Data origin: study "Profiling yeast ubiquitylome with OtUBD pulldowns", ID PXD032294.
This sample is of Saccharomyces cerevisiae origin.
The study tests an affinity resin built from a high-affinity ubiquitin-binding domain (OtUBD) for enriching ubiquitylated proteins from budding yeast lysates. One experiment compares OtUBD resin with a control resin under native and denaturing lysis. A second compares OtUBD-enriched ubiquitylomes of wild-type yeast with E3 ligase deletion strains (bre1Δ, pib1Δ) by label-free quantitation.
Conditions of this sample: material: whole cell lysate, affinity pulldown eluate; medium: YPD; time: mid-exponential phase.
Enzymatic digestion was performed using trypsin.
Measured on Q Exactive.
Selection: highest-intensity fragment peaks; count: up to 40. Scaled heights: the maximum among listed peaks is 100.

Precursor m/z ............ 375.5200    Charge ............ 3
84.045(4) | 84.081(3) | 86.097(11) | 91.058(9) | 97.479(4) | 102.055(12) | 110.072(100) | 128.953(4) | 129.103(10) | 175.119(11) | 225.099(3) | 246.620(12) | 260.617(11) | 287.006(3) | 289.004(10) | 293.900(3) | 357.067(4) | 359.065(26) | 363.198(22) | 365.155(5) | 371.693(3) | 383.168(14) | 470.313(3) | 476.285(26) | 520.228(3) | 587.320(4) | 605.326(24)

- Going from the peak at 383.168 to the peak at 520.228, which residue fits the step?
  The gap equals 137.060 and corresponds to histidine (H), which has a residue mass of 137.059.

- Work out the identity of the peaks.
  175.119 (y1 +R), 363.198 (y3 +ST), 476.285 (y4 +L), 605.326 (y5 +E), 371.693 (y6^2 +H), 225.099 (b2 +HS), 383.168 (b4 +TG), 520.228 (b5 +H), 260.617 (b5^2), 587.320 (y5-H2O), 365.155 (b4-H2O), 84.045 (immonium E-H2O), 86.097 (immonium L/I), 102.055 (immonium E), 110.072 (immonium H)

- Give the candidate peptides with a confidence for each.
  HSTGHELSTR
Probability correct: 99%
Competing matches: none close

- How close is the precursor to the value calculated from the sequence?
  The deviation from the calculated m/z of 375.5196 is +1.0 ppm.

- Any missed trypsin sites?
  No.